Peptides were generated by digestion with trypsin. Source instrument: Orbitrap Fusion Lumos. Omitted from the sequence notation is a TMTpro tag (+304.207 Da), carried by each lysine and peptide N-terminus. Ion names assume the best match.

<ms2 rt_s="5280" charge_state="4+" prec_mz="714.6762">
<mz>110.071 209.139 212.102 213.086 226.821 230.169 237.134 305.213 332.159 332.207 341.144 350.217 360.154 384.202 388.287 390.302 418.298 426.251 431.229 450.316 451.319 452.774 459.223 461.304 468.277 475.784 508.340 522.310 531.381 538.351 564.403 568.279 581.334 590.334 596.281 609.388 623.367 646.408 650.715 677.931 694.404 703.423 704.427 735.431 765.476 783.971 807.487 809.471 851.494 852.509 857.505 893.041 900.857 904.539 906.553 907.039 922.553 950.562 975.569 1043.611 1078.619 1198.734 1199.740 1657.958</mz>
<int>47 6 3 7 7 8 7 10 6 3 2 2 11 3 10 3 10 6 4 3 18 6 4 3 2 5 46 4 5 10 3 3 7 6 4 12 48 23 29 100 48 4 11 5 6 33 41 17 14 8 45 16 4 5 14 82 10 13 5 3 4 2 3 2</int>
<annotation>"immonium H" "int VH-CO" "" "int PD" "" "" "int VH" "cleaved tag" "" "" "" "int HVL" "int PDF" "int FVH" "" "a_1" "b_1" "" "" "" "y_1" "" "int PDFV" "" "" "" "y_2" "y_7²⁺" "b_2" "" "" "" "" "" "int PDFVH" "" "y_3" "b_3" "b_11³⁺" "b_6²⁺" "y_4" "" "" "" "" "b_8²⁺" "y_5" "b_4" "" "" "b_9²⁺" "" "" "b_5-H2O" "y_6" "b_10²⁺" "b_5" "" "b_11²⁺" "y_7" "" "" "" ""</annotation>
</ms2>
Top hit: LLDYIKPDFVHVLAN(+0.98)GK, probability 0.99
PTMs: deamidation on N15
Error: -0.7 ppm
Matched intensity: 78%
Cleavages seen: 15 of 16
Species: Bdellovibrio bacteriovorus
Residues whose order the peaks leave open: P7-D8